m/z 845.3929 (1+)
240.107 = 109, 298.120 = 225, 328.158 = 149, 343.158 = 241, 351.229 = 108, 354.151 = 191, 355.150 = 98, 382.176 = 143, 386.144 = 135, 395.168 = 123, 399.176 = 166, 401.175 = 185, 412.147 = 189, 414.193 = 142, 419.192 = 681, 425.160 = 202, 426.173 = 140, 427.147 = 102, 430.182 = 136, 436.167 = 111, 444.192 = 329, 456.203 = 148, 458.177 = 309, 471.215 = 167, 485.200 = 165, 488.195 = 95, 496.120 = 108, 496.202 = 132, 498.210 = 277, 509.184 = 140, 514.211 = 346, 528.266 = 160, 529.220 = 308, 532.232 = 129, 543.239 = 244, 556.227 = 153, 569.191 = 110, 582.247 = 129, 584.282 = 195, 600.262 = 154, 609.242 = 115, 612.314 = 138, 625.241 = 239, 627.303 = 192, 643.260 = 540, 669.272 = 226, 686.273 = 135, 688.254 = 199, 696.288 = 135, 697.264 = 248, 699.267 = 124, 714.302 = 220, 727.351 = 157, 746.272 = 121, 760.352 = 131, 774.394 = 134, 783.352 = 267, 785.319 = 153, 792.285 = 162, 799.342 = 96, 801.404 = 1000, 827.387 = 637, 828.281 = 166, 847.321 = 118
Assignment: AEAAEAGNL (75%) / EVNAEGNL (15%)
Different peptides fit this precursor.
Labelled peaks under the best match: 827.387 is prec-H2O | 697.264 is b8-NH3 | 543.239 is b6 | 343.158 is b4 | 714.302 is b8 | 627.303 is y7-H2O | 600.262 is b7 | 696.288 is b8-H2O | 582.247 is b7-H2O

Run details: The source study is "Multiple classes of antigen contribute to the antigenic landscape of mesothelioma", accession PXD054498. Taxonomy: Homo sapiens. Sample conditions: material: pleural effusion cells; clinical group: epithelioid malignant pleural mesothelioma; extract: HLA class I peptides (W6/32 immunoprecipitation). Protease treatment was omitted before the peptides were measured. Data acquired on Bruker Daltonics timsTOF series.